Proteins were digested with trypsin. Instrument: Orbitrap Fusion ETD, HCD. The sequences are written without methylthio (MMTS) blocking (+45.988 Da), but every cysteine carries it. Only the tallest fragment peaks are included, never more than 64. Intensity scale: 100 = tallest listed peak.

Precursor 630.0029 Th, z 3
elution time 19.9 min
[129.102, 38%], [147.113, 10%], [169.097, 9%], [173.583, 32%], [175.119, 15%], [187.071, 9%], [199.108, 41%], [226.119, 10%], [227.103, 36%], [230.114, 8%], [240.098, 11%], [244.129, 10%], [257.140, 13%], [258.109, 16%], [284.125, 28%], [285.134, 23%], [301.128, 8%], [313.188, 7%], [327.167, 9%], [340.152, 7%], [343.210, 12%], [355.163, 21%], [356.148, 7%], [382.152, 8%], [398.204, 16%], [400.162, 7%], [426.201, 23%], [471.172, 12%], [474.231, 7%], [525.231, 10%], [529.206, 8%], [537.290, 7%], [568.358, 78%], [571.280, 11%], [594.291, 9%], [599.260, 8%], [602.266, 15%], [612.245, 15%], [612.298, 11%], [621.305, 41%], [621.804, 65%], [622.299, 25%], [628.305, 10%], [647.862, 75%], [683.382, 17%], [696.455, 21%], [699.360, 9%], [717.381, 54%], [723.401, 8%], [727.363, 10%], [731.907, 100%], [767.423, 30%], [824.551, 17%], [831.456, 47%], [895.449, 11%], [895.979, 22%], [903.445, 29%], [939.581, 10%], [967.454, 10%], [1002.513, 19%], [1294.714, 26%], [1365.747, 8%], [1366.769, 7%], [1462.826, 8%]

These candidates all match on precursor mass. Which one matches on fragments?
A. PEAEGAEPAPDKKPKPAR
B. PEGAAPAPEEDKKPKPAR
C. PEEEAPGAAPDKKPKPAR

Best fit: B
Totals of matched b and y ions: 9 for A, 19 for B and 10 for C.

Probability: 99%
Ions assigned: 169.097 -> internal AP, 175.119 -> y1, 187.071 -> internal EG, 199.108 -> a2, 227.103 -> b2, 240.098 -> internal EGA-H2O, 244.129 -> internal DK, 258.109 -> internal EGA, 284.125 -> b3, 327.167 -> a4, 343.210 -> y3, 355.163 -> b4, 356.148 -> internal PEE, 398.204 -> a5, 426.201 -> b5, 471.172 -> internal PEED, 568.358 -> y5, 594.291 -> b7, 647.862 -> y11^2, 683.382 -> y12^2, 696.455 -> y6, 723.401 -> y13-NH3^2, 727.363 -> internal PEEDKK, 731.907 -> y13^2, 767.423 -> y14^2, 824.551 -> y7, 831.456 -> y16^2, 895.979 -> y17^2, 939.581 -> y8, 1294.714 -> y11, 1365.747 -> y12